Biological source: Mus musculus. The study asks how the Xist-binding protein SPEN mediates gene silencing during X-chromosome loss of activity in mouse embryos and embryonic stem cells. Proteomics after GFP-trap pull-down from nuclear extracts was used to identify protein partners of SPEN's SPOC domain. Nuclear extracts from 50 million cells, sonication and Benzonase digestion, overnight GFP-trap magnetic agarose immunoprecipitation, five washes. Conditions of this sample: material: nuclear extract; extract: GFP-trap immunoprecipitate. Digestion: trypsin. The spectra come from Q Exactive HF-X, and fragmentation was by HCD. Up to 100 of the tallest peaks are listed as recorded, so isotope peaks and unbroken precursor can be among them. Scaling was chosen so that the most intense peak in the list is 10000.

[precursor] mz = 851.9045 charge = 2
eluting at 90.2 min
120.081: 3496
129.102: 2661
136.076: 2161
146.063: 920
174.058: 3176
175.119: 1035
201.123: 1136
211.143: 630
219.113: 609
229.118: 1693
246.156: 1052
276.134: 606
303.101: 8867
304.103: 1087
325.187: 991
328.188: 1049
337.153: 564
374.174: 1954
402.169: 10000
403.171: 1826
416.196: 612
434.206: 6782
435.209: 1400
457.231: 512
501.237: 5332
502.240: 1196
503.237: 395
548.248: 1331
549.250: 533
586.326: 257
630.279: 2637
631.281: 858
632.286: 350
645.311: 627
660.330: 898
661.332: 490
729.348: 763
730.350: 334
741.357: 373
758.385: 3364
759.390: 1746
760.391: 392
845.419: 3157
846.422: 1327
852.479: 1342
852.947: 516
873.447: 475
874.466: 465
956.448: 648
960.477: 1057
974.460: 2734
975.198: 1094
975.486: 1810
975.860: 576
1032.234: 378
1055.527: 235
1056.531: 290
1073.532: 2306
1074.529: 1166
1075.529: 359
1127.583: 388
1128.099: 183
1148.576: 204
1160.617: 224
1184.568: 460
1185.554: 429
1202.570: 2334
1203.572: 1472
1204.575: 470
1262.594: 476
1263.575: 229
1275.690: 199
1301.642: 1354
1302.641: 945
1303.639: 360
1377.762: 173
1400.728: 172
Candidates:
1. [+42.0106]-MEVVEVESPLNPSCK (prob. 99%)
Elemental formula: C72H119N17O26S2 | Share of listed intensity explained: 80% | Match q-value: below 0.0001 | From protein: Lysine-specific demethylase 4C (Kdm4c, Q8VCD7) | Precursor neutral mass: 1701.794 Da
Ion assignments: 129.102 y1-H2O+, 146.063 a1+, 174.058 b1+, 201.123 internal EV-CO, 211.143 internal PL, 229.118 internal EV, 303.101 b2+, 304.103 b2+ iso1, 325.187 internal PLN, 328.188 internal EVV, 337.153 y3+, 374.174 a3+, 402.169 b3+, 403.171 b3+ iso1, 416.196 y4-H2O+, 434.206 y4+, 435.209 y4+ iso1, 457.231 internal EVVE, 501.237 b4+, 502.240 b4+ iso1, 548.248 y5+, 549.250 y5+ iso1, 630.279 b5+, 631.281 b5+ iso1, 632.286 b5+ iso2, 729.348 b6+, 730.350 b6+ iso1, 741.357 y7-NH3+, 758.385 y7+, 759.390 y7+ iso1, 760.391 y7+ iso2, 845.419 y8+, 846.422 y8+ iso1, 956.448 y9-H2O+, 974.460 y9+, 1055.527 y10-H2O+, 1056.531 y10-H2O+ iso1, 1073.532 y10+, 1074.529 y10+ iso1, 1075.529 y10+ iso2, 1184.568 y11-H2O+, 1185.554 y11-NH3+, 1202.570 y11+, 1203.572 y11+ iso1, 1204.575 y11+ iso2, 1301.642 y12+, 1302.641 y12+ iso1, 1303.639 y12+ iso2
Likely co-fragmented peptide: AAFAHFPELYDFALSNVAEVDAR [z=3] - 175.119 y1+, 246.156 y2+, 645.311 b6+, 660.330 y6+, 873.447 y8+, 960.477 y9+